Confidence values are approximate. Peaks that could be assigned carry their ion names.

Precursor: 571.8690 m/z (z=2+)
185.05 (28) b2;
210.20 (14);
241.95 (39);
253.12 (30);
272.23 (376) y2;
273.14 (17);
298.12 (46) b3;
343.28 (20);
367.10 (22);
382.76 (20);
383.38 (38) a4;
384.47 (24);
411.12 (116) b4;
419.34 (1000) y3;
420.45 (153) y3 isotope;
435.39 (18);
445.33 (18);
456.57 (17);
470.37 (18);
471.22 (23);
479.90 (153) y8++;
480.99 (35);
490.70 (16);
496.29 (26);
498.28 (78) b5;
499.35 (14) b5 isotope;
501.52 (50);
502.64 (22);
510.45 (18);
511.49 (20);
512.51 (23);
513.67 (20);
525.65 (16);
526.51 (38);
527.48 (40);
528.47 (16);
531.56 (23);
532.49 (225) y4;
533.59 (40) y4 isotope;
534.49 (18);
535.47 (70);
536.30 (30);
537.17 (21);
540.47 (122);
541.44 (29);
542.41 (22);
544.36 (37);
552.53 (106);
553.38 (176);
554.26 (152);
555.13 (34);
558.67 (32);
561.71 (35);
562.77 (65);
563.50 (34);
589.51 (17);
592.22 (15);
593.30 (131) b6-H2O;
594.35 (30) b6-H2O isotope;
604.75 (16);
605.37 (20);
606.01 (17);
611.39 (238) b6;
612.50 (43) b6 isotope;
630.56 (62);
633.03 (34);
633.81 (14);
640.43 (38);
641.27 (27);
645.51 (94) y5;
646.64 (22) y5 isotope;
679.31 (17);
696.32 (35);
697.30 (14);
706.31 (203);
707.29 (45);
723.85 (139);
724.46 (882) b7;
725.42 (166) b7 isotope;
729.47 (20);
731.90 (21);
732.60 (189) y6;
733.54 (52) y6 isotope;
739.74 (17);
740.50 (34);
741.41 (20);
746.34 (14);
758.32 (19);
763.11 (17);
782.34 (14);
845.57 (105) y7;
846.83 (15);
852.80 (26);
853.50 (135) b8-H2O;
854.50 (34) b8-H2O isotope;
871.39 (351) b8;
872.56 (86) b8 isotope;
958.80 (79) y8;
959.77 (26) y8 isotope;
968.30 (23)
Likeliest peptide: LALLSLLFPR, probability 99%
Modified residues: none
Monoisotopic mass: 1141.7223 Da
Precursor error: +1.0 ppm
Explained intensity: 66%
Bond coverage: 7 of 9
Order not shown by the fragments: L1-A2, P9-R10

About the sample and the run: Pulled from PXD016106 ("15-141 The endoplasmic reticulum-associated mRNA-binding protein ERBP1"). The biological source of the sample is Trypanosoma brucei. The study characterises the Trypanosoma brucei ER-associated mRNA-binding protein ERBP1. Proteins co-purifying with TAP-tagged ERBP1 from bloodstream-form cells were identified by LC-MS in three independent experiments, with TAP-GFP cell lines as control. Recorded for this sample: material: bloodstream-form cells, affinity-purified protein complexes; extract: tandem affinity purification eluate. Enzymatic digestion was performed using trypsin. Instrument: LTQ Orbitrap, CID. MS2 resolution: low (0.5 m/z tolerance).